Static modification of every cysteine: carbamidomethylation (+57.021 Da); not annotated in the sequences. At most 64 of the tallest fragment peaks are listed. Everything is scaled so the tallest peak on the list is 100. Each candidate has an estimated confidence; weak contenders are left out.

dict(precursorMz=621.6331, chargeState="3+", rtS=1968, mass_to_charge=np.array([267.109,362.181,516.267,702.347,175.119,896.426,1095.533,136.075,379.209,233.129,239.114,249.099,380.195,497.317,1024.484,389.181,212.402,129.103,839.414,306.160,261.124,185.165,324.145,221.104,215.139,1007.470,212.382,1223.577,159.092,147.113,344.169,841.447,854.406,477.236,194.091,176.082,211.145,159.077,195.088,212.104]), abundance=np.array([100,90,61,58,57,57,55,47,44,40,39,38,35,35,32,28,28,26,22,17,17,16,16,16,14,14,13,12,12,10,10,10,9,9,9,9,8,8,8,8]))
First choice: HELPYQAQGHWHGFR - almost certain
Modifications: none; Elemental formula: C86H115N27O21; Precursor mass error: +0.7 ppm; Share of listed intensity explained: 79%; Cleavages seen: 11 of 14; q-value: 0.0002; Source protein: FAD-dependent pyridine nucleotide-disulfide oxidoreductase (HYPDE_24413, N0B0Y4); Protein positions: 75-89; Neutral mass: 1861.877 Da
Fragment matches: 136.075 (Imm-Y), 159.092 (Imm-W), 175.119 (y1+), 195.088 (int(GH)), 211.145 (int(LP)), 233.129 (int(PY-CO)), 239.114 (a2+), 249.099 (b2-H2O+), 261.124 (int(PY)), 267.109 (b2+), 324.145 (int(HW)), 362.181 (b3-H2O+), 379.209 (y3+), 380.195 (b3+), 389.181 (int(PYQ)), 516.267 (y4+), 702.347 (y5+), 839.414 (b7+), 854.406 (y14-H2O++), 896.426 (y7+), 1007.470 (b9-NH3+), 1024.484 (b9+), 1095.533 (y9+), 1223.577 (y10+)

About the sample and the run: In terms of species, the sample is from Hyphomicrobium sp. MC8b. Sample conditions: strain: MC8b; material: cells; medium: mineral minimal medium; time: exponential phase; genome: PRJEB40967. The digesting enzyme was trypsin. Data acquired on Q Exactive HF.